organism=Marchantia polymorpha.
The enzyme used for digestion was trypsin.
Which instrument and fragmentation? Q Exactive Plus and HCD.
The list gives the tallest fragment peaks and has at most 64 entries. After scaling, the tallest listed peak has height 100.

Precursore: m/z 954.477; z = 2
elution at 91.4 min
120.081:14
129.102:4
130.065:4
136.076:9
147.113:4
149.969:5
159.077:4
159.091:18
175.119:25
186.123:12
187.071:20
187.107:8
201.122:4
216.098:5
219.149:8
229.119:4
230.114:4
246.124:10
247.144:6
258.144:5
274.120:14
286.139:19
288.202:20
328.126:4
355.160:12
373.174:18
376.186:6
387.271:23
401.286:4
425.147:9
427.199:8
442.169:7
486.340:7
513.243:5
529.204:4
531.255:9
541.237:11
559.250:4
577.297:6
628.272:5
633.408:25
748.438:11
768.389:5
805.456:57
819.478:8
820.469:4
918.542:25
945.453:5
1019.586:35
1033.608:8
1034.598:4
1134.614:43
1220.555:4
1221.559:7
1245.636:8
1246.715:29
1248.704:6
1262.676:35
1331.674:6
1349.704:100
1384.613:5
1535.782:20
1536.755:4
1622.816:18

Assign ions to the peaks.
175.119 → y1 +R
288.202 → y2 +L
387.271 → y3 +V
486.340 → y4 +V
633.408 → y5 +F
748.438 → y6 +D
805.456 → y7 +G
918.542 → y8 +L
1019.586 → y9 +T
1134.614 → y10 +D
1262.676 → y11 +Q
1349.704 → y12 +S
1535.782 → y13 +W
768.389 → y13²⁺
1622.816 → y14 +S
187.071 → b2 +GE
286.139 → b3 +V
373.174 → b4 +S
559.250 → b5 +W
1245.636 → y11-NH3
355.160 → b4-H2O
541.237 → b5-H2O
628.272 → b6-H2O
159.077 → a2
258.144 → a3
531.255 → a5
187.107 → VS internal
201.122 → EV-CO internal
216.098 → SQ internal
219.149 → FV-CO internal
229.119 → EV internal
246.124 → SW-CO internal
247.144 → FV internal
274.120 → SW internal
120.081 → imm. F
159.091 → imm. W

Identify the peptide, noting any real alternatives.
GEVSWSQDTLGDFVVLR, 99%